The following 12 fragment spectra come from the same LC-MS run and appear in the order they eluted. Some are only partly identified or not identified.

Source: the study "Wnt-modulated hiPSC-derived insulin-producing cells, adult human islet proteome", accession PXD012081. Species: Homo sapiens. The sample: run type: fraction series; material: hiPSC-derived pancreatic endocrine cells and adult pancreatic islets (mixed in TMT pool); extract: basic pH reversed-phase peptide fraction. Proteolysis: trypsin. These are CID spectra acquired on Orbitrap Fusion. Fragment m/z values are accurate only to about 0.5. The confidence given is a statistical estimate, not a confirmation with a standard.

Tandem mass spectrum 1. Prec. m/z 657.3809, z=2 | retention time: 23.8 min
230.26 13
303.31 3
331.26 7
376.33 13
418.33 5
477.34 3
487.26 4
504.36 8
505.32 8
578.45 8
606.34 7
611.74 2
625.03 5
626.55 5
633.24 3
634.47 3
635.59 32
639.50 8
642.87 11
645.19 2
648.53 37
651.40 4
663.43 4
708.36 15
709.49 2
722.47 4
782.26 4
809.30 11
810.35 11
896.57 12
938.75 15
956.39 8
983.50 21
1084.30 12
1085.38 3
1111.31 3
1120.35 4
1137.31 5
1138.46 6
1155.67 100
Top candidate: [TMT6plex]-TSSTGFQK[TMT6plex], probability 90%
Backbone bonds with an ion: 7 of 7
Marked peaks: 303.31 = a1, 331.26 = b1, 376.33 = y1, 418.33 = b2, 477.34 = a3, 487.26 = b3-H2O, 504.36 = y2, 505.32 = b3, 578.45 = a4, 606.34 = b4, 634.47 = y3-NH3, 648.53 = precursor-H2O²⁺, 651.40 = y3, 663.43 = b5, 708.36 = y4, 709.49 = y4 13C, 896.57 = y6, 983.50 = y7

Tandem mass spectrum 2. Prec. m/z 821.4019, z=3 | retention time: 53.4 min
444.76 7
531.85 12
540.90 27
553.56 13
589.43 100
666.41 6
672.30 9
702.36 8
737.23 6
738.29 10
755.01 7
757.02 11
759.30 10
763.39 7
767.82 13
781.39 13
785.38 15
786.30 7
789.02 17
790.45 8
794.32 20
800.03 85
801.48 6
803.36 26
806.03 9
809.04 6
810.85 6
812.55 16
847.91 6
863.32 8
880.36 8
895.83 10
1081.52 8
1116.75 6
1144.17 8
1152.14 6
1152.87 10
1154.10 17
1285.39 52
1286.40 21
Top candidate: [TMT6plex]-AAGNESFRN[Deamidated]GQYAEASALYGR, probability 40%
Marked peaks: 531.85 = b8²⁺, 589.43 = b9²⁺, 666.41 = y6, 672.30 = b5, 737.23 = y7, 759.30 = b6, 763.39 = b12²⁺, 863.32 = b14²⁺, 895.83 = y16²⁺, 1081.52 = y20²⁺, 1285.39 = y12, 1286.40 = y12 13C

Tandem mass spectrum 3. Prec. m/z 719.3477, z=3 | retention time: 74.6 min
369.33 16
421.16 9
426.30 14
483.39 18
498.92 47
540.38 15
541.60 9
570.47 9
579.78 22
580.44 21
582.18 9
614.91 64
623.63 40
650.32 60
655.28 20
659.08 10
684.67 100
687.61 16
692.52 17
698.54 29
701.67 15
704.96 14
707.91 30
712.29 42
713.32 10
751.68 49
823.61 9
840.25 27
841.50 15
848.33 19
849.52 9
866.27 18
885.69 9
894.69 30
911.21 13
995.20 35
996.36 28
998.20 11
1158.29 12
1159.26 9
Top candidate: [TMT6plex]-LGGLDYM[Oxidation]YSAQGN[Deamidated]GGGPPR, probability 95%
Backbone bonds with an ion: 10 of 18
Marked peaks: 369.33 = y3, 421.16 = y9²⁺, 426.30 = y4, 483.39 = y5, 540.38 = y6, 570.47 = b4, 623.63 = b9²⁺, 655.28 = y7, 659.08 = b10²⁺, 712.29 = y8, 713.32 = y8 13C, 751.68 = b12²⁺, 840.25 = y9, 848.33 = b6, 849.52 = b6 13C, 866.27 = b15²⁺, 894.69 = b16²⁺, 911.21 = y10

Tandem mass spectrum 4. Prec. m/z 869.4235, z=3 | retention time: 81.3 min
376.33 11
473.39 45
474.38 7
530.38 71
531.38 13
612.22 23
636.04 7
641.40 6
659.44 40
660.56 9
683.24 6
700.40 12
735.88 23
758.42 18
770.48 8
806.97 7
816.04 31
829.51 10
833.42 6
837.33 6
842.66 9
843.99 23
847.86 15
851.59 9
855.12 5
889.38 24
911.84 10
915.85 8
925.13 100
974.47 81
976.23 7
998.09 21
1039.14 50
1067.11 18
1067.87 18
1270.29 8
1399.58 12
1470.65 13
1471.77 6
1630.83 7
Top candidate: [TMT6plex]-C[Carbamidomethyl]C[Trioxidation]AADDK[TMT6plex]EAC[Carbamidomethyl]FAVEGPK[TMT6plex], probability 90%
Backbone bonds with an ion: 12 of 16
Marked peaks: 376.33 = y1, 473.39 = y2, 474.38 = y2 13C, 530.38 = y3, 531.38 = y3 13C, 612.22 = b3, 641.40 = y4-H2O, 659.44 = y4, 660.56 = y4 13C, 683.24 = b4, 700.40 = b8²⁺, 735.88 = b9²⁺, 758.42 = y5, 806.97 = b10-H2O²⁺, 816.04 = b10²⁺, 829.51 = y6, 847.86 = y11²⁺, 889.38 = b11²⁺, 915.85 = b12-H2O²⁺, 925.13 = b12²⁺, 974.47 = b13²⁺, 998.09 = y14²⁺, 1039.14 = b14²⁺, 1399.58 = b8, 1470.65 = b9, 1471.77 = b9 13C, 1630.83 = b10

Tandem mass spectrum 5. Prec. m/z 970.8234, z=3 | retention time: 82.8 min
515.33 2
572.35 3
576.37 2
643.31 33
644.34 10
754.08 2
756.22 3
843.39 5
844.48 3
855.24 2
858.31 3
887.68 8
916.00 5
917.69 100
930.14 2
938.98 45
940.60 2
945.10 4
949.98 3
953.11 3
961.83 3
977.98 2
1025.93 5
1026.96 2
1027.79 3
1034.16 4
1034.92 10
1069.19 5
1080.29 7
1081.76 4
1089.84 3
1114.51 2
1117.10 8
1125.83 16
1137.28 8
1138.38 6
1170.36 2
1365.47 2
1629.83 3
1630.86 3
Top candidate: [TMT6plex]-GDIGP[Oxidation]P[Oxidation]GPQGPP[Oxidation]GPQGPNGLSIPGEQGR, probability 30% or [TMT6plex]-GDIGPP[Oxidation]GP[Oxidation]QGPP[Oxidation]GPQGPNGLSIPGEQGR, probability 5%
The fragments leave the site open.
Marked peaks under the best match: 515.33 = b3, 572.35 = b4, 643.31 = y6, 644.34 = y6 13C, 754.08 = y15²⁺, 756.22 = y7, 843.39 = y8, 844.48 = y8 13C, 855.24 = b7, 887.68 = y18²⁺, 916.00 = y19²⁺, 977.98 = b19²⁺, 1034.92 = b20²⁺, 1069.19 = b21-H2O²⁺, 1125.83 = b22-H2O²⁺, 1170.36 = y24²⁺, 1629.83 = b15, 1630.86 = b15 13C

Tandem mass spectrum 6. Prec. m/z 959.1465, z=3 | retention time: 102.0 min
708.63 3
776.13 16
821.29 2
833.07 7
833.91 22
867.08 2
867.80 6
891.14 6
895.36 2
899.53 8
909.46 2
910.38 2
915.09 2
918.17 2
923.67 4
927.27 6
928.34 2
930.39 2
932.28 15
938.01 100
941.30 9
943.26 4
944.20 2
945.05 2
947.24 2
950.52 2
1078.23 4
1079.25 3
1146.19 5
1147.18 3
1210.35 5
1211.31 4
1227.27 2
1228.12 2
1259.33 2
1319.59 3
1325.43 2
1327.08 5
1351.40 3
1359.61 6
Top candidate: [TMT6plex]-QM[Oxidation]AYENLN[Deamidated]DK[TMT6plex]DQELGEYLAR, probability 70% or [TMT6plex]-QM[Oxidation]AYEN[Deamidated]LNDK[TMT6plex]DQELGEYLAR, probability 15%
The fragments leave the site open.
Marked peaks under the best match: 776.13 = y11²⁺, 821.29 = y7, 899.53 = b11²⁺, 932.28 = y8-H2O, 1210.35 = b8, 1211.31 = b8 13C, 1325.43 = b9

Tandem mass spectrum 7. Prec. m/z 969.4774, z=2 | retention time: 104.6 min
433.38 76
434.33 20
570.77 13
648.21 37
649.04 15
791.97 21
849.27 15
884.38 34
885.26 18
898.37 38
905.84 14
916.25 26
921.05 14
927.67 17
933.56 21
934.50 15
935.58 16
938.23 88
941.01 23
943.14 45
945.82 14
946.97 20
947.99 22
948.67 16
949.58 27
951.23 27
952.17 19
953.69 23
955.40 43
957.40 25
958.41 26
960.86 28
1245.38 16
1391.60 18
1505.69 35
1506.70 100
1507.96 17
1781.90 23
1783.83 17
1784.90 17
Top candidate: no reliable match

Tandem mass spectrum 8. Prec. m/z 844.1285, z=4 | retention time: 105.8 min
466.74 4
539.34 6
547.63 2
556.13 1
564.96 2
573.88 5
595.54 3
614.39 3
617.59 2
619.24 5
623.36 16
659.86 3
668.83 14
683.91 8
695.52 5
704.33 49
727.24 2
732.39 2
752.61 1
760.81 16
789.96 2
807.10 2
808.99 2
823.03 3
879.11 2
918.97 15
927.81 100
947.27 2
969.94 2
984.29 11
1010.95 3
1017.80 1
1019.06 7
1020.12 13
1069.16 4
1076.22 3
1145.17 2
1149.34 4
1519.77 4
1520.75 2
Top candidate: [TMT6plex]-NC[Carbamidomethyl]IDTNEC[Carbamidomethyl]VALPGSC[Carbamidomethyl]SPGTC[Carbamidomethyl]QN[Deamidated]LEGSFR, probability 55% or [TMT6plex]-NC[Carbamidomethyl]IDTN[Deamidated]EC[Carbamidomethyl]VALPGSC[Carbamidomethyl]SPGTC[Carbamidomethyl]QNLEGSFR, probability 20% or [TMT6plex]-NC[Carbamidomethyl]IDTNEC[Carbamidomethyl]VALPGSC[Carbamidomethyl]SPGTC[Carbamidomethyl]Q[Deamidated]NLEGSFR, probability 5%
The fragments leave the site open.
Marked peaks under the best match: 595.54 = y5, 617.59 = b3, 683.91 = y12²⁺, 732.39 = b4, 760.81 = b11²⁺, 918.97 = y17-H2O²⁺, 927.81 = y17²⁺, 984.29 = y18²⁺, 1010.95 = y19-H2O²⁺, 1020.12 = y19²⁺, 1519.77 = b11, 1520.75 = b11 13C

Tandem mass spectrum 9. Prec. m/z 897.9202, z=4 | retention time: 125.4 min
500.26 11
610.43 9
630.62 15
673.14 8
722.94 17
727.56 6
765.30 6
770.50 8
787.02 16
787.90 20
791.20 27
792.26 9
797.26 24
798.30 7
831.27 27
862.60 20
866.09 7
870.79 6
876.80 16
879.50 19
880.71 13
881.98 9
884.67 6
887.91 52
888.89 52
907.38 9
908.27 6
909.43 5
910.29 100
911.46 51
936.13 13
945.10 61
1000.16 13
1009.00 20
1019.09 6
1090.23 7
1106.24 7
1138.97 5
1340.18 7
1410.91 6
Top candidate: [TMT6plex]-EQYFIPGTEDYQLNSEC[Carbamidomethyl]N[Deamidated]SDVVC[Carbamidomethyl]PHK[TMT6plex], probability 60% or [TMT6plex]-EQYFIPGTEDYQLN[Deamidated]SEC[Carbamidomethyl]NSDVVC[Carbamidomethyl]PHK[TMT6plex], probability 15%
The fragments leave the site open.
Marked peaks under the best match: 610.43 = y3, 630.62 = y14³⁺, 673.14 = y15³⁺, 727.56 = y16³⁺, 770.50 = y4, 787.02 = b11²⁺, 787.90 = y11²⁺, 797.26 = b4, 798.30 = b4 13C, 831.27 = y12²⁺, 879.50 = y13-H2O²⁺, 887.91 = y21-H2O³⁺ or y13²⁺, 907.38 = b13²⁺, 910.29 = b5, 911.46 = b5 13C, 936.13 = y14-H2O²⁺, 945.10 = y14²⁺, 1000.16 = y15-H2O²⁺, 1009.00 = y15²⁺, 1138.97 = y17-H2O²⁺, 1340.18 = y21²⁺

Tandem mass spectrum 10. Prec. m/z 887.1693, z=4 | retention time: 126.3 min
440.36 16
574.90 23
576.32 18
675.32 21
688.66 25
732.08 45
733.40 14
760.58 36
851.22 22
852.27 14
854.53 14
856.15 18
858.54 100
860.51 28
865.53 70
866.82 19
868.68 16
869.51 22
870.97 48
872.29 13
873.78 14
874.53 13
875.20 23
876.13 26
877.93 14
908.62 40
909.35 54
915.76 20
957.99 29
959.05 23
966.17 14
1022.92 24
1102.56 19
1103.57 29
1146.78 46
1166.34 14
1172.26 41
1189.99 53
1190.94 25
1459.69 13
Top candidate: [TMT6plex]-SC[Carbamidomethyl]VVGFSSLSSC[Carbamidomethyl]EVTPVGSPRPGTSGWDSC[Carbamidomethyl]R selected as M+1, probability 90%
Backbone bonds with an ion: 12 of 30
Marked peaks: 440.36 = b6²⁺, 576.32 = b3, 675.32 = b4, 688.66 = y12²⁺, 732.08 = y13²⁺, 760.58 = y14²⁺, 858.54 = y16²⁺, 860.51 = y24³⁺, 909.35 = y17²⁺, 915.76 = b15²⁺, 1022.92 = y19²⁺, 1146.78 = y21²⁺, 1189.99 = y22²⁺

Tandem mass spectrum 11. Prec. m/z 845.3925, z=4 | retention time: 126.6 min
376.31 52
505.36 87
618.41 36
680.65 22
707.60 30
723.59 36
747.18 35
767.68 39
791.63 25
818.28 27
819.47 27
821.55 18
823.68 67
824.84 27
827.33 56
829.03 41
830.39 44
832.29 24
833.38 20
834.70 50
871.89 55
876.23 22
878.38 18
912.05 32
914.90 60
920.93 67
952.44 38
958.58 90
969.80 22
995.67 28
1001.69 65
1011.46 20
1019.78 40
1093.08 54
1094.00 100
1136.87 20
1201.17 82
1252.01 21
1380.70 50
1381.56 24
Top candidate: [TMT6plex]-K[TMT6plex]DDFMC[Carbamidomethyl]DYC[Carbamidomethyl]EDTFSQTEELEK[TMT6plex] selected as M+1, probability 98%
Backbone bonds with an ion: 11 of 20
Marked peaks: 376.31 = y1, 505.36 = y2, 618.41 = y3, 747.18 = y4, 767.68 = b8²⁺, 876.23 = y5, 912.05 = b10²⁺, 969.80 = b11²⁺, 995.67 = y14-H2O²⁺, 1019.78 = b12²⁺, 1136.87 = b14²⁺, 1201.17 = b15²⁺, 1252.01 = b16²⁺, 1380.70 = b18²⁺

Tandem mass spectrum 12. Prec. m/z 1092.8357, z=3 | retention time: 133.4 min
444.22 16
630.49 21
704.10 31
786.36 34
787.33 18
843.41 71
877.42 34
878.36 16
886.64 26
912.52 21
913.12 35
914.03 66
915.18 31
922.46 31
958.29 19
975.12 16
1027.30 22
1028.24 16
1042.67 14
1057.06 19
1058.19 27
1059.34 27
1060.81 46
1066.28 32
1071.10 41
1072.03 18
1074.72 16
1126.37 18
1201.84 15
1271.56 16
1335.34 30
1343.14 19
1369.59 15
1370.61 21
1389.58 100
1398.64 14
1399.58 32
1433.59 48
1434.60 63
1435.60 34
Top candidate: [TMT6plex]-DQ[Deamidated]ATGIC[Carbamidomethyl]HFFYDSAPSGAYGTM[Oxidation]TYLTR, probability 30% or [TMT6plex]-DQATGIC[Carbamidomethyl]HFFYDSAPSGAYGTM[Oxidation]TYLTR selected as M+1, probability 15%
The 1 Da shift has two readings: isotope or deamidation.
Marked peaks under the best match: 786.36 = b11²⁺, 843.41 = b12²⁺, 922.46 = b14²⁺, 958.29 = y8, 1389.58 = b10-H2O, 1433.59 = y13